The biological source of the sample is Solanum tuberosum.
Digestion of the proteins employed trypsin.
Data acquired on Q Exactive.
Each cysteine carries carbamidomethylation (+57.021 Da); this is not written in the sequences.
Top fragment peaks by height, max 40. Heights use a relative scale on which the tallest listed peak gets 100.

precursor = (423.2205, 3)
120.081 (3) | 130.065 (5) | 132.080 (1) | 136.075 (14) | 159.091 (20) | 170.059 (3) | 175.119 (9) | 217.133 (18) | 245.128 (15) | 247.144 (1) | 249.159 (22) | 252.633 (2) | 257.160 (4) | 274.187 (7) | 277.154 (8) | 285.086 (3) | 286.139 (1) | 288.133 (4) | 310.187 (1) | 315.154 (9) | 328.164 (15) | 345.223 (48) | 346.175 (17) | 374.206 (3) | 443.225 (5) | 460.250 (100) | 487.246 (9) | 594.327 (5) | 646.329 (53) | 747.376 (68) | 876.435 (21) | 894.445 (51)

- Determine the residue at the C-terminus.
  Arginine, written R.

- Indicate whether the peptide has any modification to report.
  No reportable modification.

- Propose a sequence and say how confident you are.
  LYPFTWDAVR
Estimated probability: 0.99
Alternative assignments: none

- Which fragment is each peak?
    175.119 y(1) +R
  274.187 y(2) +V
  345.223 y(3) +A
  460.250 y(4) +D
  646.329 y(5) +W
  747.376 y(6) +T
  894.445 y(7) +F
  277.154 b(2) +LY
  374.206 b(3) +P
  257.160 y(2)-NH3
  443.225 y(4)-NH3
  315.154 y(5)-NH3++
  876.435 y(7)-H2O
  487.246 y(8)-H2O++
  249.159 a(2)
  217.133 int. PF-CO
  245.128 int. PF
  286.139 int. DAV
  288.133 int. TW
  328.164 int. PFT-H2O
  346.175 int. PFT
  120.081 imm. F
  136.075 imm. Y
  159.091 imm. W

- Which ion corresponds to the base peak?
  Ion y(4) is the peak at m/z 460.250: the last 4 residues (DAVR), charge 1+.

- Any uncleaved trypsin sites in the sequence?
  None present.

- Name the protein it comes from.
  Maltose/maltodextrin-binding periplasmic protein (malE, P0AEX9, Escherichia coli), residues 115 to 124.

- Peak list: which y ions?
  y1, y2, y3, y4, y5, y6 and y7.